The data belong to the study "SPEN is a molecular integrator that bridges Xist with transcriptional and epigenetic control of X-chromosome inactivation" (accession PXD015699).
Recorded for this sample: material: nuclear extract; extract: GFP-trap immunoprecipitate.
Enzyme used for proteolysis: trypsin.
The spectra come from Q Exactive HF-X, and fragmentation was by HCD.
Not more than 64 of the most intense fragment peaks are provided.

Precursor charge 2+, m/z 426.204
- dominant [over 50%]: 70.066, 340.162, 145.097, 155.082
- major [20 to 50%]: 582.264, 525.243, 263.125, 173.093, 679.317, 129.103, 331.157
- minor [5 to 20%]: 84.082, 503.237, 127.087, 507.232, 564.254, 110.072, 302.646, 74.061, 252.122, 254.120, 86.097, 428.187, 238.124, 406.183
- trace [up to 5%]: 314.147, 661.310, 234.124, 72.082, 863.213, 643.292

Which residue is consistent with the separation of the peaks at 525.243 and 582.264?
It works out to 57.021, which fits glycine (G) (residue mass 57.021).

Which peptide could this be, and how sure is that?
1. TAPGPGGHTG	0.99

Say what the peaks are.
314.147 -> y3+ | 428.187 -> y5+ | 525.243 -> y6+ | 263.125 -> y6++ | 582.264 -> y7+ | 679.317 -> y8+ | 340.162 -> y8++ | 173.093 -> b2+ | 507.232 -> y6-H2O+ | 254.120 -> y6-H2O++ | 564.254 -> y7-H2O+ | 661.310 -> y8-H2O+ | 331.157 -> y8-H2O++ | 155.082 -> b2-H2O+ | 74.061 -> a1+ | 145.097 -> a2+ | 503.237 -> int. PGPGGH | 70.066 -> imm P | 110.072 -> imm H

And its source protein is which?
Isoform 3 of PALM2-AKAP2 fusion protein (Pakap, O54931-3), residues 786 to 795 (other genes whose proteins hold it: 2).